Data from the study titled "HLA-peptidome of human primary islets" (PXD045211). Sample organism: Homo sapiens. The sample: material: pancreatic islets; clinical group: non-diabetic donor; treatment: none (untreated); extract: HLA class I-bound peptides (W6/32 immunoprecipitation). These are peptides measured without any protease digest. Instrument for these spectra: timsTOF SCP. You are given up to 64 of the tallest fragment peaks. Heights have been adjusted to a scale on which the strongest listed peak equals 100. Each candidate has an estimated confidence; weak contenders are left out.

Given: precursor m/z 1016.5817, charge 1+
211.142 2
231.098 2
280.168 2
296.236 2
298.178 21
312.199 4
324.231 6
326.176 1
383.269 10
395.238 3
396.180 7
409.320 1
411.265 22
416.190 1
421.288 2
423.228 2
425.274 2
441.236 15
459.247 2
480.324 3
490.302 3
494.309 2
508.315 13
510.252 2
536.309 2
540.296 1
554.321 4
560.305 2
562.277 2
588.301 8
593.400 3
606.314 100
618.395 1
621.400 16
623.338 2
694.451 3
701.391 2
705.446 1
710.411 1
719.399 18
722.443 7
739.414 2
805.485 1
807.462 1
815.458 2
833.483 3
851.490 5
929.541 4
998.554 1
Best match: SPILPITEF
Assignment confidence: confident, 99%
Elemental formula: C49H77N9O14
Calculated mass: 1015.5590 Da
Cleavages seen: 7 of 8
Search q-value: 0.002
Protein: Lamina-associated polypeptide 2, isoforms beta/gamma (TMPO, P42167)
Species: Homo sapiens
Residues whose order the peaks leave open: P2-I3
Matched peaks: internal-PI (211.142); internal-TE (231.098); b3 (298.178); internal-PIL (324.231); a4 (383.269); y3 (396.180); b4 (411.265); internal-PILP (421.288); internal-LPIT (425.274); internal-PITE (441.236); a5 (480.324); b5-18 (490.302); b5 (508.315); y5-18 (588.301); a6 (593.400); y5 (606.314); b6 (621.400); a7 (694.451); y6-18 (701.391); y6 (719.399); b7 (722.443); b8-18 (833.483); b8 (851.490); y8 (929.541); precursor-18 (998.554)